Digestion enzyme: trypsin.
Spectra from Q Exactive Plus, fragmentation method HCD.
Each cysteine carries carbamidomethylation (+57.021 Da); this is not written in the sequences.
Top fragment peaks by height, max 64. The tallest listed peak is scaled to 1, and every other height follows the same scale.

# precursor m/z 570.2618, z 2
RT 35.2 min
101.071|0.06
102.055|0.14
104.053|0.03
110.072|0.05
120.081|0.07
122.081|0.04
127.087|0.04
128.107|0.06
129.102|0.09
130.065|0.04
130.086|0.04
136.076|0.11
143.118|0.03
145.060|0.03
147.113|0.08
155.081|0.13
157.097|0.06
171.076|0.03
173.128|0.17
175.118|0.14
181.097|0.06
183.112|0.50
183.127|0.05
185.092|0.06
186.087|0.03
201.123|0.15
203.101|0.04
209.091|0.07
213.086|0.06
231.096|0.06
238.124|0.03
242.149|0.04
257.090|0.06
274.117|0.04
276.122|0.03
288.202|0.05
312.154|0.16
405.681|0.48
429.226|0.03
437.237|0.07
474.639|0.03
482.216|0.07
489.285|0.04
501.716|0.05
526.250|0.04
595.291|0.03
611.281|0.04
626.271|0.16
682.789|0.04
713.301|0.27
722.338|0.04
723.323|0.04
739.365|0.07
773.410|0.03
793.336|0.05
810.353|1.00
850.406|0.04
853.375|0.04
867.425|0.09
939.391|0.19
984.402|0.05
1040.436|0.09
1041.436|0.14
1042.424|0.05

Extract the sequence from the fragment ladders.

The precursor appears at m/z 570.2618 with charge 2+; its neutral mass is 1138.509 Da.

y series read C-terminus first; origin at water plus a proton (19.018):
y1 175.118: +156.100 = R
y3 482.216: +307.098 = a gap consistent with C(+57.02) + F
y5 626.271: +144.055 = a gap consistent with G + S
y6 713.301: +87.030 = S
y7 810.353: +97.052 = P
y8 939.391: +129.038 = E
y9 1040.436: +101.045 = T
Going from the last y ion to the whole peptide (MH+): 99.08 = V

Reading, N- to C-terminus: VTEPS(144.055 Da)(307.098 Da)R (unresolved stretches are given as masses).

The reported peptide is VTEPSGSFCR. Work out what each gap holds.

- GS: calculated 144.053, observed 144.055
- FC(cam): calculated 307.099, observed 307.098
Total: 1138.508 Da calculated, 1138.509 Da from the precursor.

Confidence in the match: near certain, 99%
Annotation:
810.353	y7
183.112	b2-H2O
405.681	y7²⁺
713.301	y6
939.391	y8
173.128	a2
626.271	y5
312.154	b3-H2O
201.123	b2
175.118	y1
102.055	E immonium
1040.436	y9
120.081	F immonium
482.216	y3
185.092	int. PS
157.097	int. PS-CO
213.086	int. TE-H2O
231.096	int. TE
203.101	int. TE-CO
145.060	int. SG